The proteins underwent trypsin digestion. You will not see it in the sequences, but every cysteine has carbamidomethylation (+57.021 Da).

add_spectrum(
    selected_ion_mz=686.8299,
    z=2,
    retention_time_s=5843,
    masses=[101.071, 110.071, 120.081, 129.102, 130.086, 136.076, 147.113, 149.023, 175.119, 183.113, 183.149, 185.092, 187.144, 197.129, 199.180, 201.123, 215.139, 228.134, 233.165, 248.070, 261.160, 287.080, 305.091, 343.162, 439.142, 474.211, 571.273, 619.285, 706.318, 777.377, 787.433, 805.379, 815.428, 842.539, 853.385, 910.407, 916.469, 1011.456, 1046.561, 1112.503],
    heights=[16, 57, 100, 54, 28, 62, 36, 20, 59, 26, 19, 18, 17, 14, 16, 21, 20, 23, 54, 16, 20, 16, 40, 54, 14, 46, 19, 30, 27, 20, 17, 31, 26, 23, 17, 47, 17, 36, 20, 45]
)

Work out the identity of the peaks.
175.119 (y1), 619.285 (y5), 706.318 (y6), 853.385 (y7), 910.407 (y8), 1011.456 (y9), 1112.503 (y10), 261.160 (b2), 233.165 (a2), 120.081 (F immonium)

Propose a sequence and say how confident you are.
  IFTTGFSPMSER [firm]

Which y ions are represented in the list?
y1, y5, y6, y7, y8, y9 and y10.

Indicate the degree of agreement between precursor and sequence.
The expected m/z is 686.8319, making the error -2.9 ppm.

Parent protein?
Coronin (A0A3Q0KCF9), residues 227 to 238.

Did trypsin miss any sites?
The peptide contains none.